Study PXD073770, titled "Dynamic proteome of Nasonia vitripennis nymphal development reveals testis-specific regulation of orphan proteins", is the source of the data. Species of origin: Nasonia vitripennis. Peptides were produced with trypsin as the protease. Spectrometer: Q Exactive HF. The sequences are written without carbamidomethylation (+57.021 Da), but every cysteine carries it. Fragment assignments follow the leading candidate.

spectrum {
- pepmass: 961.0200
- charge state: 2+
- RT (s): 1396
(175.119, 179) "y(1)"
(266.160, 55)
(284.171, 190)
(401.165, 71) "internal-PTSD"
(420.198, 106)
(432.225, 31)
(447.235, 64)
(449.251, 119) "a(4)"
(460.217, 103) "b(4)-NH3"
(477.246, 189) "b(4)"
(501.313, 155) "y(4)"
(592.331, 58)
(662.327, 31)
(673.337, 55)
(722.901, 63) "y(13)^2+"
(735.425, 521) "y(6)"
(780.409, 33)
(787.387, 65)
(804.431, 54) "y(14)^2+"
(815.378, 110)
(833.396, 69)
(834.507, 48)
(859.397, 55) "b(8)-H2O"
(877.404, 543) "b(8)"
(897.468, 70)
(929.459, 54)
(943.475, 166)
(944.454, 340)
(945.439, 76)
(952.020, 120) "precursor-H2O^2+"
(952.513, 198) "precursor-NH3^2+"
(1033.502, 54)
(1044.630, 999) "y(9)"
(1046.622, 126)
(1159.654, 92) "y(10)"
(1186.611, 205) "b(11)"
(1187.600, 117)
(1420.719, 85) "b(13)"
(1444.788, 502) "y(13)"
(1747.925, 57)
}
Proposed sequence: KANYPTSDPIVPHPTKR
Certainty: confident
Competing matches: n/a
Mods: none
Molecular formula: C86H137N25O25
Theoretical neutral mass: 1920.0217 Da
Precursor error: +1.9 ppm
Explained intensity: 68%
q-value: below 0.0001
Source protein: Large ribosomal subunit protein eL6 (A0A7M7QWL5)
Location: 97-113